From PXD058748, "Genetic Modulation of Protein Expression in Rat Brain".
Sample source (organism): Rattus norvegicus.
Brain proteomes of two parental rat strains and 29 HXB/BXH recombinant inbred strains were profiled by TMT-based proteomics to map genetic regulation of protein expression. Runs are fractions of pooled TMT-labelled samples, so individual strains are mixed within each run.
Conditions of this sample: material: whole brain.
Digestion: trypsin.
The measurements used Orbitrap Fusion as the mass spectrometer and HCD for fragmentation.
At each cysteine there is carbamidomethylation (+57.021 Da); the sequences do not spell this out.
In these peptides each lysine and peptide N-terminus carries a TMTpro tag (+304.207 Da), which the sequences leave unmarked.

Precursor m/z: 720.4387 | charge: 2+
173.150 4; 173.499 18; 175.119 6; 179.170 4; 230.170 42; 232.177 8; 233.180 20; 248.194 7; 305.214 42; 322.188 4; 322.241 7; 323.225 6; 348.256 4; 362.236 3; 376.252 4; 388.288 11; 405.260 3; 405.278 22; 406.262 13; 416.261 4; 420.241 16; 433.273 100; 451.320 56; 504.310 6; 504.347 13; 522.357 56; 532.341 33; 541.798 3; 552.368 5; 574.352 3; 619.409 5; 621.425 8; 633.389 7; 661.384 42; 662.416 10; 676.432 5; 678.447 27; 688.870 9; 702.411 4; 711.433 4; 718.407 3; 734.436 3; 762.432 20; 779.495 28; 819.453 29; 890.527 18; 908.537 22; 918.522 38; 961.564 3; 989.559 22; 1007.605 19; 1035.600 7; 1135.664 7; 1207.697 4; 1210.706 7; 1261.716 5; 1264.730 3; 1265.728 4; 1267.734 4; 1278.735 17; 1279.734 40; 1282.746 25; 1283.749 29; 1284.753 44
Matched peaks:
451.320  y1+ +K
522.357  y2+ +A
621.425  y3+ +V
678.447  y4+ +G
779.495  y5+ +T
908.537  y6+ +E
1007.605  y7+ +V
504.310  y7++
433.273  b1+ +Q
532.341  b2+ +V
661.384  b3+ +E
762.432  b4+ +T
819.453  b5+ +G
918.522  b6+ +V
989.559  b7+ +A
890.527  y6-H2O+
405.278  a1+
504.347  a2+
633.389  a3+
734.436  a4+
961.564  a7+
711.433  p-H2O++
305.214  tag ion
Match: QVETGVAK
Confidence: 0.99
Calculated mass: 1438.8641 Da; Precursor error: -0.9 ppm; Intensity explained: 59%; Protein: receptor protein serine/threonine kinase (Bmpr2, F1LQC5); Position in protein: 797-804; Protein's organism: Rattus norvegicus; Observed mass: 1438.863 Da; Residues the ladder does not order: none